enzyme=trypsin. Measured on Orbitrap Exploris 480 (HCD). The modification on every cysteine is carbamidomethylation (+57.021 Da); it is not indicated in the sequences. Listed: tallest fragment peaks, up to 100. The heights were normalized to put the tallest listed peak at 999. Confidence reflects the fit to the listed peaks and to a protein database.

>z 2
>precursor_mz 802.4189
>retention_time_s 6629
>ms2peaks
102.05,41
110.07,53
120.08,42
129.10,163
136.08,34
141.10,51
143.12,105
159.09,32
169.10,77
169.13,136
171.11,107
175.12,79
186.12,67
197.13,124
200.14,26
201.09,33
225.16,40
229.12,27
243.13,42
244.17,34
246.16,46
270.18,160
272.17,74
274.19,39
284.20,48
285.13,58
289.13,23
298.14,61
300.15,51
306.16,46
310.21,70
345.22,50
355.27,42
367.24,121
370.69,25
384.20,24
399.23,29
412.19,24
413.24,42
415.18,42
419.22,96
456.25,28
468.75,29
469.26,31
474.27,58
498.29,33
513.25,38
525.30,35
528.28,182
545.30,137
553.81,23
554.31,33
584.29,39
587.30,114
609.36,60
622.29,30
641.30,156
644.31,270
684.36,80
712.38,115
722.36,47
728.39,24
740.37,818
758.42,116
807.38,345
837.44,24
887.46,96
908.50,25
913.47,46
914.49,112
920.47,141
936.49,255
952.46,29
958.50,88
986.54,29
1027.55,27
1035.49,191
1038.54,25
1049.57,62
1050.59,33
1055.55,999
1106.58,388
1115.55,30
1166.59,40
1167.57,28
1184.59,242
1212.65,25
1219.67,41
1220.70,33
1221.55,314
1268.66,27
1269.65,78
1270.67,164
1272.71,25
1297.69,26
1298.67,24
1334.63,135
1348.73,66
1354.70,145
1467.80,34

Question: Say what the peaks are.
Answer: a2 (129.10), imm(Y) (136.08), y1 (175.12), b3 (270.18), y2 (272.17), int GIL (284.20), int LDA (300.15), int GILD (399.23), int ILDA (413.24), int LDAD (415.18), b5 (498.29), y5 (587.30), y6 (644.31), b7 (684.36), y7 (807.38), y8 (920.47), y9 (1035.49), y11 (1221.55), y12 (1334.63)

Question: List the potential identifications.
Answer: VGILDADIYGPSMPR, probability 90%
Probable second peptide in the scan: HFVEAGVPVLGIEPAENVAEVAR, 3+, precursor 801.76. Ions: y2 (246.16), b2 (285.13), y3 (345.22), b3 (384.20), y4 (474.27), b4 (513.25), y5 (545.30), b5 (584.29), b6 (641.30), b7 (740.37), y7 (758.42), y8 (887.46), b9 (936.49), y9 (958.50), b10 (1049.57), y10 (1055.55), y11 (1184.59), b12 (1219.67), b13 (1348.73), y13 (1354.70)